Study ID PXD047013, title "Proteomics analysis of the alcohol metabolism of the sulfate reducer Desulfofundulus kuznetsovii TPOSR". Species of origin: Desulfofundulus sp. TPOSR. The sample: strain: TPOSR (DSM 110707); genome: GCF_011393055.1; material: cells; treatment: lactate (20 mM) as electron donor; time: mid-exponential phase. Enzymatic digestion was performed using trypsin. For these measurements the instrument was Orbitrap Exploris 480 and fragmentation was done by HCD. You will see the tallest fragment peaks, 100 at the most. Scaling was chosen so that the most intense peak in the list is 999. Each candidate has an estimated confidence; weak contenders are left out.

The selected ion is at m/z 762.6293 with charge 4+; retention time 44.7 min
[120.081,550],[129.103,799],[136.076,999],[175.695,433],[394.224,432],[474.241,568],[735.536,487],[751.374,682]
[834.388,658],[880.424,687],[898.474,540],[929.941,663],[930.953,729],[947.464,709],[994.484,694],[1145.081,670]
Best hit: YQDKPMAILEVEEIFTYDKQEMAQK
Match confidence: 90%
Other possibilities: none in contention
Modifications: none | Calculated monoisotopic mass: 3046.4668 Da | Precursor error: +7.0 ppm | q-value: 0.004 | Measured neutral mass: 3046.488 Da | Peptide ends: one end was not made by the enzyme
Fragment annotation:
136.076 → imm(Y)
129.103 → y1-H2O+
947.464 → b8+
994.484 → y16++
880.424 → y14++
751.374 → y12++
929.941 → y15++
834.388 → b7+
474.241 → b8++
120.081 → imm(F)